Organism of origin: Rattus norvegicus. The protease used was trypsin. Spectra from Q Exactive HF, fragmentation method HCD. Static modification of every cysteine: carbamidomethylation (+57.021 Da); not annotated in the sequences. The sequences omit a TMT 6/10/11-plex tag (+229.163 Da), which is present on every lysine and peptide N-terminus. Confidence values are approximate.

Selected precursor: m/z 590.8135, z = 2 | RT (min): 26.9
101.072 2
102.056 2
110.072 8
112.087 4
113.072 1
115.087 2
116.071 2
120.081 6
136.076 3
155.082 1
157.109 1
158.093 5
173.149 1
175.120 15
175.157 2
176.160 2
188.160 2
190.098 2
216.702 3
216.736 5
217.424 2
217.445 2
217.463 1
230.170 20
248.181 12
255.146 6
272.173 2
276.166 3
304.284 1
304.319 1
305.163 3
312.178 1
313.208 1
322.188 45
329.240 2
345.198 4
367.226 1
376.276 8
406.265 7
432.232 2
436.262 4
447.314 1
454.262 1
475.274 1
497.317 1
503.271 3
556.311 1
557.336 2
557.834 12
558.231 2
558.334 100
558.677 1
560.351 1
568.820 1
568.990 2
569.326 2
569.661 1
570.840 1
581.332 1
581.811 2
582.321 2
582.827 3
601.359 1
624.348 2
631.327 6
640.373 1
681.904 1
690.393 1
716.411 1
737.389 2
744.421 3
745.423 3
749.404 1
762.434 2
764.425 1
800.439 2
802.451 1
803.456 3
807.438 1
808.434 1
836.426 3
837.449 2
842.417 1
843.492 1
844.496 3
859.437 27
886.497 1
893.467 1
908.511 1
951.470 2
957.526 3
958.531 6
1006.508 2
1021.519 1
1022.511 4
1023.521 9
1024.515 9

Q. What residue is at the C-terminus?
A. Arginine (R).

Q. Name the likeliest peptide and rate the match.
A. DSAQLDFR
ID confidence: very high
Close rivals: -

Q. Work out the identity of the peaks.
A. y2 = 322.188 | b6 = 859.437 | intact tag = 230.170 | y1 = 175.120 | immonium F = 120.081 | b4 = 631.327 | y1-NH3 = 158.093 | b1 = 345.198 | immonium R-NH3 = 112.087 | b5 = 744.421 | y7 = 836.426 | y2-NH3 = 305.163 | b3 = 503.271 | b2 = 432.232 | parent-H2O++ = 581.811 | immonium Q = 101.072 | b7 = 1006.508 | y1-H2O = 157.109 | b6-NH3 = 842.417 | a3 = 475.274 | y6 = 749.404

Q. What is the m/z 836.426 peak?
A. m/z 836.426 is labelled y7, which refers to the last 7 residues (SAQLDFR), charge 1+.

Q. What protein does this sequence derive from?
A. RNA binding motif protein 6 (Rbm6, A0A8I6A326), residues 110 to 117.